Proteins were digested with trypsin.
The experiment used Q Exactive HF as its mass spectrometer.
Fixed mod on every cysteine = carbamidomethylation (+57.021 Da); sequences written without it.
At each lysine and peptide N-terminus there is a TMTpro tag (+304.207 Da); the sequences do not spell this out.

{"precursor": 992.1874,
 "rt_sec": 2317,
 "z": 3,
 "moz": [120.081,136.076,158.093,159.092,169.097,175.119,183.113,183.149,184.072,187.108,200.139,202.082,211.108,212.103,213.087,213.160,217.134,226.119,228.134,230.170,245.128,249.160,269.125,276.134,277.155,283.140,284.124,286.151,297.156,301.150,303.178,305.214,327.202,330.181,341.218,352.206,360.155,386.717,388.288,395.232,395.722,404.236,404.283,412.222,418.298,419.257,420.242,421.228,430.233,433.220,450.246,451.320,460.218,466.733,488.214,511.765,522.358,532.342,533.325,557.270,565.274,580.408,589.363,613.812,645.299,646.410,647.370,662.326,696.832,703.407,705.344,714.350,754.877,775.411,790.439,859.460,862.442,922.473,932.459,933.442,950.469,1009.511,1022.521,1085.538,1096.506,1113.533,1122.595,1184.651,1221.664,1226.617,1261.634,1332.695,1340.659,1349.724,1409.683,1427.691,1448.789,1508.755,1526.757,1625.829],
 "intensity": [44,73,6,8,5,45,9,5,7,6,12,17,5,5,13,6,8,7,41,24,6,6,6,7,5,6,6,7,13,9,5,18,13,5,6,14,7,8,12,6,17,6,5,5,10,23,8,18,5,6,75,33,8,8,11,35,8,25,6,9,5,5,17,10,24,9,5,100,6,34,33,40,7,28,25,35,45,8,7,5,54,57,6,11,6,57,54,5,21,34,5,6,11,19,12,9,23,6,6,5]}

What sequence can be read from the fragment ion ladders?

Precursor at m/z 992.1874 and 3+, hence neutral mass 2973.540 Da.

Reading from the C-terminal end, the y series starts at water plus a proton (19.018):
y1 175.119: +156.101 = R
y2 303.178: +128.059 = Q
y3 450.246: +147.068 = F
y4 565.274: +115.028 = D
y5 662.326: +97.052 = P
y6 775.411: +113.085 = L/I
y7 862.442: +87.031 = S
y8 1009.511: +147.069 = F
y9 1122.595: +113.084 = L/I
y10 1221.664: +99.069 = V
y11 1349.724: +128.060 = Q
y12 1448.789: +99.065 = V
MH+ exceeds the last y ion by 1525.76, corresponding to an unread stretch

The b series goes from the N-terminus, and its starting value is a proton (1.007):
b1 419.257: +418.250 = N with the terminal +304.21
b2 532.342: +113.085 = L/I
b3 589.363: +57.021 = G
b4 703.407: +114.044 = N
b5 790.439: +87.032 = S
b6 950.469: +160.030 = C(+57.02)
b7 1113.533: +163.064 = Y
b8 1226.617: +113.084 = L/I
b9 1340.659: +114.042 = N
b10 1427.691: +87.032 = S
b11 1526.757: +99.066 = V
b12 1625.829: +99.072 = V

Matched peptide: NLGNSCYLNSVVQVLFSIPDFQR. Calculated mass: 2973.534 Da. The mass differences alone cannot distinguish L from I.

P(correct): 99%
Annotated peaks:
m/z 120.081: imm(F)
m/z 136.076: imm(Y)
m/z 158.093: y1-NH3
m/z 169.097: SV-H2O internal
m/z 175.119: y1
m/z 184.072: NS-H2O internal
m/z 187.108: SV internal
m/z 200.139: LN-CO internal
m/z 202.082: NS internal
m/z 213.087: PD internal
m/z 213.160: VL internal
m/z 228.134: LN internal
m/z 249.160: YL-CO internal
m/z 276.134: FQ internal
m/z 277.155: YL internal
m/z 283.140: y4++
m/z 286.151: y2-NH3
m/z 301.150: NSV internal
m/z 303.178: y2
m/z 305.214: intact tag
m/z 327.202: VVQ internal
m/z 341.218: QVL internal
m/z 360.155: PDF internal
m/z 419.257: b1
m/z 433.220: y3-NH3
m/z 450.246: y3
m/z 488.214: PDFQ internal
m/z 532.342: b2
m/z 565.274: y4
m/z 589.363: b3
m/z 645.299: y5-NH3
m/z 662.326: y5
m/z 703.407: b4
m/z 775.411: y6
m/z 790.439: b5
m/z 862.442: y7
m/z 922.473: a6
m/z 932.459: b6-H2O
m/z 933.442: b6-NH3
m/z 950.469: b6
m/z 1009.511: y8
m/z 1085.538: a7
m/z 1096.506: b7-NH3
m/z 1113.533: b7
m/z 1122.595: y9
m/z 1221.664: y10
m/z 1226.617: b8
m/z 1332.695: y11-NH3
m/z 1340.659: b9
m/z 1349.724: y11
m/z 1409.683: b10-H2O
m/z 1427.691: b10
m/z 1448.789: y12
m/z 1508.755: b11-H2O
m/z 1526.757: b11
m/z 1625.829: b12